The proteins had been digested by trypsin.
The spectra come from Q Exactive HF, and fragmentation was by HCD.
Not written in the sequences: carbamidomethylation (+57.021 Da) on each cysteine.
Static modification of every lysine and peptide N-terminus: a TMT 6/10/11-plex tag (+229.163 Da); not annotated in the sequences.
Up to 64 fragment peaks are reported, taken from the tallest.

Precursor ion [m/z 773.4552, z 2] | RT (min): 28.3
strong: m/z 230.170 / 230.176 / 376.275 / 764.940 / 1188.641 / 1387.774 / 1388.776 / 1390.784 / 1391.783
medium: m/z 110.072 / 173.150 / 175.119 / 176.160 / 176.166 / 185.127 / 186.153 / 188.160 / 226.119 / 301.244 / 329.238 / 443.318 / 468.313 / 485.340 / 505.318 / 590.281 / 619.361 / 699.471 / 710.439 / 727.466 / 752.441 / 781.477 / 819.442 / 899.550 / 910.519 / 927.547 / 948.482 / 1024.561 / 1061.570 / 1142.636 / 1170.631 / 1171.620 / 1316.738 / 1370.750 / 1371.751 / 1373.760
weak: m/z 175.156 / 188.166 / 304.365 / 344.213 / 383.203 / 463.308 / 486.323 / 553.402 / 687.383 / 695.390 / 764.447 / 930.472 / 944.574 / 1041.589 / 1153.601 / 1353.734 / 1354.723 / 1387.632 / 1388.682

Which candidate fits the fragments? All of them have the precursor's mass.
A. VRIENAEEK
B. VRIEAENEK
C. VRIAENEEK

The peptide is VRIEAENEK (B). Totals of matched b and y ions: 10 for A, 12 for B and 8 for C.

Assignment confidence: 99%
Fragment ions: 230.170 = intact tag, 764.940 = precursor-NH3^2+, 376.275 = y1, 710.439 = b4-NH3, 468.313 = b2-NH3, 727.466 = b4, 619.361 = y3, 927.547 = b6, 1142.636 = a8, 1170.631 = b8, 485.340 = b2, 910.519 = b6-NH3, 819.442 = y5, 301.244 = a1, 899.550 = a6, 1024.561 = b7-NH3, 1061.570 = y7, 781.477 = b5-NH3, 699.471 = a4, 329.238 = b1, 505.318 = y2, 948.482 = y6, 1041.589 = b7, 764.447 = precursor-H2O^2+, 1153.601 = b8-NH3, 930.472 = y6-H2O